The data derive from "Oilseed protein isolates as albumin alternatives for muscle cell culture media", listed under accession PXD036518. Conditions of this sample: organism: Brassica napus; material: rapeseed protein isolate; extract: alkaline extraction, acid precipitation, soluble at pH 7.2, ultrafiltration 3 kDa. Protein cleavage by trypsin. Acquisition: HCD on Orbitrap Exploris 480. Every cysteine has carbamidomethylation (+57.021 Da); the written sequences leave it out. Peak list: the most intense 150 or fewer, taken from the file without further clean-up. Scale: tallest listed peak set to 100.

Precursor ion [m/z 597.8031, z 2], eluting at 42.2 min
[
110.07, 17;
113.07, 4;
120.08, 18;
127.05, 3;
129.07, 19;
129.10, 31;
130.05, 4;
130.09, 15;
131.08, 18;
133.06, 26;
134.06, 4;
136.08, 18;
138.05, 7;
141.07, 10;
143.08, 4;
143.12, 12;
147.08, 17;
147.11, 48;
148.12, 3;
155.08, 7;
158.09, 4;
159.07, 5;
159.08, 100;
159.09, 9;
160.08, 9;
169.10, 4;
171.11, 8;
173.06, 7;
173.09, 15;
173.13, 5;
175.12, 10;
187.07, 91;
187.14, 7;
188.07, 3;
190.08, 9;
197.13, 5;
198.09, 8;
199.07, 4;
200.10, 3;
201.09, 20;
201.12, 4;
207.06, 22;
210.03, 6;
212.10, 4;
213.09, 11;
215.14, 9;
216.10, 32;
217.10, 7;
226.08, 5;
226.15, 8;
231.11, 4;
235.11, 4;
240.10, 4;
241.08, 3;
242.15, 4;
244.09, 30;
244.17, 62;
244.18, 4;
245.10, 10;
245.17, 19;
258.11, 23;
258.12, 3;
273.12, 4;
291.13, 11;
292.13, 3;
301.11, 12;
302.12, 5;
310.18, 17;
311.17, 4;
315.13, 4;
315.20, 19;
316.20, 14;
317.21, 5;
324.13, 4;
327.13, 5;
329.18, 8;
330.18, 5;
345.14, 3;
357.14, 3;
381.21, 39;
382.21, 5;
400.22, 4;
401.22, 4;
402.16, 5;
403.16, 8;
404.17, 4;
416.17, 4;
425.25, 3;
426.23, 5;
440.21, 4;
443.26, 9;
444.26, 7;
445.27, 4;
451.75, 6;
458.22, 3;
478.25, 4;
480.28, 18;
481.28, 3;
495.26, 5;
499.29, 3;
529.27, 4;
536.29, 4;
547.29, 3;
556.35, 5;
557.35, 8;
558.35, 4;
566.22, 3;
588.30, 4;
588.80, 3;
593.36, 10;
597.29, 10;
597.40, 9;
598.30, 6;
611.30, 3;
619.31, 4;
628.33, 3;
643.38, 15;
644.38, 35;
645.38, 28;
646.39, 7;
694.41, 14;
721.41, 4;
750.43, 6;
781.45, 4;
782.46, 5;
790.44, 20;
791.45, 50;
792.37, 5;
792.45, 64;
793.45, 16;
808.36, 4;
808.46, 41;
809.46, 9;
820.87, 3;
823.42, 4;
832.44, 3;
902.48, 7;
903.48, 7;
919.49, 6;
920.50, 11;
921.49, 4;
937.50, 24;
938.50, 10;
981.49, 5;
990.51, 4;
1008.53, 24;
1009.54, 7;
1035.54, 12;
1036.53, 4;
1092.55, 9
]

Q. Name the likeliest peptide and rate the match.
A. DAAENTLVAYK
Estimated probability: 99%

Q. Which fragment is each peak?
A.
147.11 → y1+ +K
310.18 → y2+ +Y
381.21 → y3+ +A
480.28 → y4+ +V
593.36 → y5+ +L
694.41 → y6+ +T
808.46 → y7+ +N
937.50 → y8+ +E
1008.53 → y9+ +A
187.07 → b2+ +DA
258.11 → b3+ +A
129.10 → y1-H2O+
130.09 → y1-NH3+
790.44 → y7-H2O+
919.49 → y8-H2O+
240.10 → b3-H2O+
159.08 → a2+
311.17 → internal NTL-H2O
315.13 → internal AEN
327.13 → internal ENT-H2O
329.18 → internal NTL
345.14 → internal ENT
416.17 → internal AENT
458.22 → internal ENTL
136.08 → imm(Y)
148.12 → y1+ isotope
160.08 → a2+ isotope
188.07 → b2+ isotope
382.21 → y3+ isotope
481.28 → y4+ isotope
809.46 → y7+ isotope
938.50 → y8+ isotope
1009.54 → y9+ isotope

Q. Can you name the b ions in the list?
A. b2 and b3.

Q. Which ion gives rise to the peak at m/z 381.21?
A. The m/z 381.21 peak is y3+, meaning the last 3 residues (AYK), charge 1+.

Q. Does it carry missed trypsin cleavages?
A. Missed sites: 0.